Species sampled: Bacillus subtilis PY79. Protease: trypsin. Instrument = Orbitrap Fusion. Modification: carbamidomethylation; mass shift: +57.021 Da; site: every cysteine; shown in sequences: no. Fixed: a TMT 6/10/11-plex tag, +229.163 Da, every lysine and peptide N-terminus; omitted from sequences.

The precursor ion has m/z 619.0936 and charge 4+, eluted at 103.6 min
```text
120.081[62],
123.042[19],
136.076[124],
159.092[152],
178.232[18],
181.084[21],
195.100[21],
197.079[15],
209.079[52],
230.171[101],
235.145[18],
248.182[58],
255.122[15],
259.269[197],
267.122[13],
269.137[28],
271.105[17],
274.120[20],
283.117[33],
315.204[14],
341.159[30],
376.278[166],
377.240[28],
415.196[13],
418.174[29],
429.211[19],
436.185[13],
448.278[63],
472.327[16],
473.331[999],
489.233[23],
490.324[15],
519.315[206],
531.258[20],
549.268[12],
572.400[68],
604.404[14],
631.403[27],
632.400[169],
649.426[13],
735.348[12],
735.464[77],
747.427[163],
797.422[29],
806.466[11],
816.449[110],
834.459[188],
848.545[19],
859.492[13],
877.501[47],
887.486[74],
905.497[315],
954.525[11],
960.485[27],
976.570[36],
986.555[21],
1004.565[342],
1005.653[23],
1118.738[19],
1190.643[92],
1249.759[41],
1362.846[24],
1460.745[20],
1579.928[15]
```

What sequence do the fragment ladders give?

Precursor: m/z 619.0936; charge: 4+; neutral mass: 2472.345 Da.

Starting from water plus a proton (19.018), the y series reads from the C-terminus:
y1 376.278: +357.260 = K(+229.16)
y2 473.331: +97.053 = P
y3 572.400: +99.069 = V
y4 735.464: +163.064 = Y
y5 848.545: +113.081 = L/I
How far from the last y ion to MH+? 1624.81 = a gap, not read here

Starting from a proton (1.007), the b series reads from the N-terminus:
b1 377.240: +376.233 = F with the terminal +229.16
b2 448.278: +71.038 = A
b3 519.315: +71.037 = A
b4 632.400: +113.085 = L/I
b5 747.427: +115.027 = tentatively D
b6 834.459: +87.032 = S
b7 905.497: +71.038 = A
b8 1004.565: +99.068 = V
b9 1190.643: +186.078 = W

The complement of y 848.545 lies 435.17 from b 1190.643: a gap, not read here

Together the steps give FAAL[115.027]SAVW[435.17]LYVPK, with each open stretch written as its mass. Read L as L or I.

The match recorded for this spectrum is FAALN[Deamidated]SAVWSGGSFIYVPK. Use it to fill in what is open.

115.027 Da is N[Deamidated], whose residues add up to 115.027.
435.17 Da is SGGSF, whose residues add up to 435.175.
Total: 2472.346 Da calculated, 2472.345 Da from the precursor.

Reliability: 0.99
Annotated peaks: [(120.081, "Imm-F"), (136.076, "Imm-Y"), (159.092, "Imm-W"), (230.171, "tag ion"), (274.120, "int(WS)"), (376.278, "y1"), (377.240, "b1"), (448.278, "b2"), (473.331, "y2"), (519.315, "b3"), (572.400, "y3"), (604.404, "a4"), (632.400, "b4"), (735.464, "y4"), (747.427, "b5"), (806.466, "a6"), (816.449, "b6-H2O"), (834.459, "b6"), (848.545, "y5"), (877.501, "a7"), (887.486, "b7-H2O"), (905.497, "b7"), (976.570, "a8"), (986.555, "b8-H2O"), (1004.565, "b8"), (1190.643, "b9"), (1460.745, "b13-H2O")]